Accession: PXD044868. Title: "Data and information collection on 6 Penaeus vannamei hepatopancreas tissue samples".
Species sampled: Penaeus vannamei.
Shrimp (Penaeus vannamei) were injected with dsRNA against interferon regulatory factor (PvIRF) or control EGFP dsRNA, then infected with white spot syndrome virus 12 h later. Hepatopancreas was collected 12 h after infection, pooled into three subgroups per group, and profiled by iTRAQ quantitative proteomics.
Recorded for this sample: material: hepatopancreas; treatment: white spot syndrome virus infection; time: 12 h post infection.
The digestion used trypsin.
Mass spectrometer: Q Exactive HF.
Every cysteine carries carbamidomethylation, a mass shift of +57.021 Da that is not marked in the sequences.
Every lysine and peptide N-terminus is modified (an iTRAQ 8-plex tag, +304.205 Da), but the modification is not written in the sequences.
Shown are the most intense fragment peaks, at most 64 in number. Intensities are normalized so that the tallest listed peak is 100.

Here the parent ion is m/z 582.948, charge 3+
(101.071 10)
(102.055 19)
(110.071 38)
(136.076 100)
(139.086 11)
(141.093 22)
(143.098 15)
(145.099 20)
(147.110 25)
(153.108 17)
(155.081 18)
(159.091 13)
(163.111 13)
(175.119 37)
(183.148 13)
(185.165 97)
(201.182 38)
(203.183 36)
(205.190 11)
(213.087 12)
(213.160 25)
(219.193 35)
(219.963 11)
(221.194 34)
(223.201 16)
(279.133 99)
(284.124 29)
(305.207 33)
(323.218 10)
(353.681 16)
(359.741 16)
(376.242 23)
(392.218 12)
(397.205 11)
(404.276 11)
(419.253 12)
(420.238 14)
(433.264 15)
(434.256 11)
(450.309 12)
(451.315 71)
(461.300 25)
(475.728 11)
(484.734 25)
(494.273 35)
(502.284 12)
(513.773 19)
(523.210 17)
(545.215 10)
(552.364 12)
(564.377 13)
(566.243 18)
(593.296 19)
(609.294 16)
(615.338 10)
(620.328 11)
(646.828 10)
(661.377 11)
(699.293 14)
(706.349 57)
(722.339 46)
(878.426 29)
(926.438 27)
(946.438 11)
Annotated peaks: 136.076 -> immonium Y | 706.349 -> y6+ | 722.339 -> b4+ | 175.119 -> y1+ | 494.273 -> y4+ | 284.124 -> int(PDA) | 878.426 -> b6+ | 926.438 -> y8+ | 376.242 -> b1+ | 102.055 -> immonium E | 593.296 -> b3+ | 609.294 -> y5+ | 353.681 -> y6++ | 433.264 -> b2+
Candidates, best first:
1. AGCEVGYPDAFTR, 0.99
Mods: only the fixed ones
Share of listed intensity explained: 30%
Backbone bonds with an ion: 10 of 12
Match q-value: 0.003
From protein: Chymotrypsin BII (P36178)
Residues: 243-255
Protein's organism: Penaeus vannamei